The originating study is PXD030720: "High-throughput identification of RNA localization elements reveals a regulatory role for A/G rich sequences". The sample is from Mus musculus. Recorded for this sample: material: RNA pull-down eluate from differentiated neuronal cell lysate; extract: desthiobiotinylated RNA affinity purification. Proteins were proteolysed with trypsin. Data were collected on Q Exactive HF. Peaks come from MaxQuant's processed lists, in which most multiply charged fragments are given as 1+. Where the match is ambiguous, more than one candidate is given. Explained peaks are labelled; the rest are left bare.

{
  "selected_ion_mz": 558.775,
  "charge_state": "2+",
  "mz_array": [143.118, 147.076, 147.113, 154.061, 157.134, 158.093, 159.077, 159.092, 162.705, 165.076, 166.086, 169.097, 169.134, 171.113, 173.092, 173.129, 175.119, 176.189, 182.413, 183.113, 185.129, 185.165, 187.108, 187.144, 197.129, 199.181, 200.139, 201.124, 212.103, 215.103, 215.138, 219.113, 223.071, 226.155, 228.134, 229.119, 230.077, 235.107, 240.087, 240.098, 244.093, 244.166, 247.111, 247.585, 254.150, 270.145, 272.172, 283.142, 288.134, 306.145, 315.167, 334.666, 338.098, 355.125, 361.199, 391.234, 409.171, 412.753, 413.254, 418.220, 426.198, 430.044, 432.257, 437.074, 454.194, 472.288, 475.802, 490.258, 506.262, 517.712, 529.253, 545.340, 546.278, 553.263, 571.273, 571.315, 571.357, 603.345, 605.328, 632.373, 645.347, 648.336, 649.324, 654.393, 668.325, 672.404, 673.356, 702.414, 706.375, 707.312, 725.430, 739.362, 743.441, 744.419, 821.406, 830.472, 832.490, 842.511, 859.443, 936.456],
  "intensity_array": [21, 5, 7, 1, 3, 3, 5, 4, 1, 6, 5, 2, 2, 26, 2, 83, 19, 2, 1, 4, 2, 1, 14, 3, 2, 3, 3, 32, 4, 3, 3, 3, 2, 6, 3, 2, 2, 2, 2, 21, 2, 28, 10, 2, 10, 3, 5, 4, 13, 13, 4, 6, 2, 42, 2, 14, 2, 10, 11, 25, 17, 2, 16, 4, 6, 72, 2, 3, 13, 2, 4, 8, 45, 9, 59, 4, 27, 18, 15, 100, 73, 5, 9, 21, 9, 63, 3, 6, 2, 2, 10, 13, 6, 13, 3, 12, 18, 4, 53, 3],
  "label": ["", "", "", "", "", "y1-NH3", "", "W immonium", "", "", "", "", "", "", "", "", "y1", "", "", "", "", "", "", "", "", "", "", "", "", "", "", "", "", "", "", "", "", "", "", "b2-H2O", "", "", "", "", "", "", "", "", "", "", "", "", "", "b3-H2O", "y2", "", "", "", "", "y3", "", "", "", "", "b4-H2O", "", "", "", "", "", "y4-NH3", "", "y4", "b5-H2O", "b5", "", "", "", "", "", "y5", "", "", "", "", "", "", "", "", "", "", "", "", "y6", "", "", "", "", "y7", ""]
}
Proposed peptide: EQDVVQGWR - 0.99
Mods: none
Matched intensity: 30%
Protein: Microtubule-associated protein 1A (Map1a, Q9QYR6)
Protein's organism: Mus musculus
Measured neutral mass: 1115.535 Da